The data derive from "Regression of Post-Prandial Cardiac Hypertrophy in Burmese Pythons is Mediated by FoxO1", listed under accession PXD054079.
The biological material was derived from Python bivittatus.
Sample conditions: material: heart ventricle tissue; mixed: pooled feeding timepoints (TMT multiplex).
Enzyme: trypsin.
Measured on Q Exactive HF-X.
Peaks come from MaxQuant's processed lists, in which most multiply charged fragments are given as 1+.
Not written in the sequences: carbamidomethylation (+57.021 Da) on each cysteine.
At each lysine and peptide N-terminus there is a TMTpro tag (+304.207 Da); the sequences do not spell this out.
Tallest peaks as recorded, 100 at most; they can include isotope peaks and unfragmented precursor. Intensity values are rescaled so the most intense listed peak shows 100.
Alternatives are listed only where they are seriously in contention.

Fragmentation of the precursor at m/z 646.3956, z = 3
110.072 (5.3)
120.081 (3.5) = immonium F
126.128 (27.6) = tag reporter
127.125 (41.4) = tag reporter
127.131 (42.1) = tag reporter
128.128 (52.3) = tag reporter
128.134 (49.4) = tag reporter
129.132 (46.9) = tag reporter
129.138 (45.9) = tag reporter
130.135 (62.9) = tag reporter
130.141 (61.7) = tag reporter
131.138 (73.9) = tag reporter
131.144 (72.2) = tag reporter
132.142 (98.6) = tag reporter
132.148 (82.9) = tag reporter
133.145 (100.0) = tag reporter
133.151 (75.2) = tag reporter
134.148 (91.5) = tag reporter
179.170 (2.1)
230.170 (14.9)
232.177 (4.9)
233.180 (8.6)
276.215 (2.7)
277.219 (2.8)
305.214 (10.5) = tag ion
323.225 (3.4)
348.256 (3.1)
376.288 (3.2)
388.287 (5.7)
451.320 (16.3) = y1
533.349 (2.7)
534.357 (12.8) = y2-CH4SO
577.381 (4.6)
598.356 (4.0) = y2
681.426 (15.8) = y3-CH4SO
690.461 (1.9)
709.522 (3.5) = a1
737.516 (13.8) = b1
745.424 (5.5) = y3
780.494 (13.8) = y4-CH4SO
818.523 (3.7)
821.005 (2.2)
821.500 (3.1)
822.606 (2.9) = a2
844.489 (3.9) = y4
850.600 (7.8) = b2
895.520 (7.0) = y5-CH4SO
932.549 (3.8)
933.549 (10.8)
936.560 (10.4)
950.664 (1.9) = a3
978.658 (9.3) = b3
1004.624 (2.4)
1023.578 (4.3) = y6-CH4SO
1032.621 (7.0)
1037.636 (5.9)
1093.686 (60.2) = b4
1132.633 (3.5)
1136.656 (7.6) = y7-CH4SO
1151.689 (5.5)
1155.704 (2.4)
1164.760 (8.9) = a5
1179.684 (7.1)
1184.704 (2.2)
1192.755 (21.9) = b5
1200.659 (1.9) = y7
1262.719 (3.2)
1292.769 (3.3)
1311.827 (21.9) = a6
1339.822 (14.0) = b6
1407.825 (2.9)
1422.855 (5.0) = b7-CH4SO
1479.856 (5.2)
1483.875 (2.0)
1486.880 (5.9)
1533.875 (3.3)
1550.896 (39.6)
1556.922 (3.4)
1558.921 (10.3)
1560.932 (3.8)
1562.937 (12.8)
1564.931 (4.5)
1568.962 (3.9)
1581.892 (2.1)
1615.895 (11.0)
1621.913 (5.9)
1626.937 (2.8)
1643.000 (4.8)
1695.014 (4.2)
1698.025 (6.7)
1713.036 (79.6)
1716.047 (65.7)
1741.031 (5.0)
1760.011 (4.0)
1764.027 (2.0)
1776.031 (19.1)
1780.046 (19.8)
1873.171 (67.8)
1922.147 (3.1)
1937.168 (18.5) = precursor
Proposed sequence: KLQDVFM[Oxidation]K - 0.99
Modifications: oxidation on M7
Elemental formula: C70[13C]21H152N14[15N]6O22S
Mass error: +0.6 ppm
Explained intensity: 71%
Bond coverage: 7 of 7
Protein: Dystrophin-like (LOC103062955, A0A9F5MVI1)
Position in protein: 1328-1335
Species: Python bivittatus
Observed mass: 1936.165 Da
Stretches of unproven order: none